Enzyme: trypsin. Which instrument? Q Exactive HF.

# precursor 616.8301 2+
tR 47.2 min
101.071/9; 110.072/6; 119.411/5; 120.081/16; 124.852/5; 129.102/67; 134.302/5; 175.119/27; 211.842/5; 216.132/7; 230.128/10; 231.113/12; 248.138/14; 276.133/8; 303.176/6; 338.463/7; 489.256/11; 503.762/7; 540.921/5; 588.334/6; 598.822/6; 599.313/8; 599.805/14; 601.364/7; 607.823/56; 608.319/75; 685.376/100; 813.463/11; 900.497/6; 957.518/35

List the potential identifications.
QFGSKPVWQR
Estimated confidence: 99%

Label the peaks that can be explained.
- 101.071: a1
- 120.081: imm(F)
- 175.119: y1
- 216.132: int(SK)
- 248.138: a2
- 276.133: b2
- 303.176: y2
- 489.256: y3
- 588.334: y4
- 607.823: precursor-H2O++
- 608.319: precursor-NH3++
- 685.376: y5
- 813.463: y6
- 900.497: y7
- 957.518: y8

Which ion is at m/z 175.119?
At m/z 175.119 the ion is y1, which denotes the last residue (R), charge 1+.